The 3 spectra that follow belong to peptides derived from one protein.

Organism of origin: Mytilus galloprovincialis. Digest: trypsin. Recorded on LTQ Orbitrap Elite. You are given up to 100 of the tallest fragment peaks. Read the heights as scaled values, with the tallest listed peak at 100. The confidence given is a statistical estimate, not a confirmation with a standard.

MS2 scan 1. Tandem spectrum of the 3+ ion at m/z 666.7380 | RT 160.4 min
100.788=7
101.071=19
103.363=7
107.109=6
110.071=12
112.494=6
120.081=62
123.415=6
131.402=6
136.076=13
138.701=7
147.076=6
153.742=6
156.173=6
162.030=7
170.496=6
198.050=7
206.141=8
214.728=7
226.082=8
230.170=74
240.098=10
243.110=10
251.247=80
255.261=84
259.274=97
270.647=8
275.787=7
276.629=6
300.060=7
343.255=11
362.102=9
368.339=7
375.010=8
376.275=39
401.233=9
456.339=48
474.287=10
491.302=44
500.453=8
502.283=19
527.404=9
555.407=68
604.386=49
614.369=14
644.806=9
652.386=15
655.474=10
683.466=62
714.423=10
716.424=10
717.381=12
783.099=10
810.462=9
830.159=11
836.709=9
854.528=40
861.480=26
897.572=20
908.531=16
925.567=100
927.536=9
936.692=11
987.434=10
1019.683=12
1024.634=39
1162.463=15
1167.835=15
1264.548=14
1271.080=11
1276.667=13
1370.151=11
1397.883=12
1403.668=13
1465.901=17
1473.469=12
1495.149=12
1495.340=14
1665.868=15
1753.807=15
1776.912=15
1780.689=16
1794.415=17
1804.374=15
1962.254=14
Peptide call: [TMT6plex]-LLVQNGAVIEQLDK[TMT6plex]
Confidence: 99%
Next best: n/a
Fragment annotation: [(376.275, "y(1)"), (491.302, "y(2)"), (604.386, "y(3)"), (861.480, "y(5)"), (343.255, "b(1)"), (456.339, "b(2)"), (555.407, "b(3)"), (683.466, "b(4)"), (854.528, "b(6)"), (925.567, "b(7)"), (1024.634, "b(8)"), (908.531, "b(7)-17"), (655.474, "a(4)"), (897.572, "a(7)"), (243.110, "NGA internal"), (101.071, "immonium Q"), (230.170, "whole tag")]

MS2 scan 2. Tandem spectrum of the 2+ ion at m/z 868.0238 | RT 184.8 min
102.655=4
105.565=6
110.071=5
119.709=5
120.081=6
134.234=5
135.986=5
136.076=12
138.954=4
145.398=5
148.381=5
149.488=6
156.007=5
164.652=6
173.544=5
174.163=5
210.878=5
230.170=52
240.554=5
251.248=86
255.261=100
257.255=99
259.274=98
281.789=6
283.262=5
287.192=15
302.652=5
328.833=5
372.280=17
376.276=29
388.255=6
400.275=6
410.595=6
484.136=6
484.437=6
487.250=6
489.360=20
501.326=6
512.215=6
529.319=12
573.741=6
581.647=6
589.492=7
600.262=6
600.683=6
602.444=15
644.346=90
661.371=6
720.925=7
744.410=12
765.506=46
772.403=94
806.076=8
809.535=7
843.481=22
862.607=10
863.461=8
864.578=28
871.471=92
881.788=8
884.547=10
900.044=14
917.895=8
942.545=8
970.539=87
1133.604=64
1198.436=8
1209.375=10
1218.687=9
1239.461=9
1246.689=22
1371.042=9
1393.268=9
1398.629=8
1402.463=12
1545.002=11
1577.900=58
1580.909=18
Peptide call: [TMT6plex]-GLEDQVVYLLK[TMT6plex]
Confidence: 99%
Next best: n/a
Fragment annotation: [(376.276, "y(1)"), (489.360, "y(2)"), (602.444, "y(3)"), (765.506, "y(4)"), (864.578, "y(5)"), (287.192, "b(1)"), (400.275, "b(2)"), (529.319, "b(3)"), (644.346, "b(4)"), (772.403, "b(5)"), (871.471, "b(6)"), (970.539, "b(7)"), (1133.604, "b(8)"), (1246.689, "b(9)"), (372.280, "a(2)"), (501.326, "a(3)"), (744.410, "a(5)"), (843.481, "a(6)"), (942.545, "a(7)"), (1218.687, "a(9)"), (136.076, "immonium Y"), (230.170, "whole tag")]

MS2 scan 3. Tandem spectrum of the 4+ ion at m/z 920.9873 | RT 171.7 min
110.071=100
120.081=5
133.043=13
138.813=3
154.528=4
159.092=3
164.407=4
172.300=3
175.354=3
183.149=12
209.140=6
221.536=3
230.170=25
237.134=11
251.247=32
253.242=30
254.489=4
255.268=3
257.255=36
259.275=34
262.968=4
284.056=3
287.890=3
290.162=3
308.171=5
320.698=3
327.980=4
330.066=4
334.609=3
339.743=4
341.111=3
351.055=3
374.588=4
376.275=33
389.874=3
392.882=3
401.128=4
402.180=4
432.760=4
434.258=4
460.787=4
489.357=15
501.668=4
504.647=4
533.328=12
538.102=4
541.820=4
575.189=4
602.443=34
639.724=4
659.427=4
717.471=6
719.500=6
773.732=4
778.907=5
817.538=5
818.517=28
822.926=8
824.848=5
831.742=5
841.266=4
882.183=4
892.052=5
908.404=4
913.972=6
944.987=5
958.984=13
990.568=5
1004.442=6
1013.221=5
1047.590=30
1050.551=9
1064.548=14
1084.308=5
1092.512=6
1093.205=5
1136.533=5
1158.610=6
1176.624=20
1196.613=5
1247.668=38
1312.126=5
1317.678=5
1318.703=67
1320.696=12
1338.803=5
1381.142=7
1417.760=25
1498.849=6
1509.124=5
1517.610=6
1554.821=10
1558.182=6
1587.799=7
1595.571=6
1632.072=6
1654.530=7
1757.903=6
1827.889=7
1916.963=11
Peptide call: [TMT6plex]-FGVGGINRPNWESIC[Carbamidomethyl]PIHVAAEGGDTDLLK[TMT6plex]
Confidence: 99%
Next best: n/a
Fragment annotation: [(376.275, "y(1)"), (489.357, "y(2)"), (602.443, "y(3)"), (717.471, "y(4)"), (818.517, "y(5)"), (990.568, "y(7)"), (1047.590, "y(8)"), (1176.624, "y(9)"), (1247.668, "y(10)"), (1318.703, "y(11)"), (1417.760, "y(12)"), (1554.821, "y(13)"), (434.258, "b(2)"), (533.328, "b(3)"), (778.907, "b(12)(2+)"), (1916.963, "b(15)"), (958.984, "b(15)(2+)"), (1317.678, "b(22)(2+)"), (1158.610, "y(9)-18"), (1587.799, "b(28)-18(2+)"), (209.140, "HV-28 internal"), (237.134, "HV internal"), (308.171, "HVA internal"), (110.071, "immonium H"), (120.081, "immonium F"), (133.043, "immonium C(cam)"), (159.092, "immonium W"), (230.170, "whole tag")]

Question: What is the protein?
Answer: Poly [ADP-ribose] polymerase (MGAL_10B032600, A0A8B6CYA7).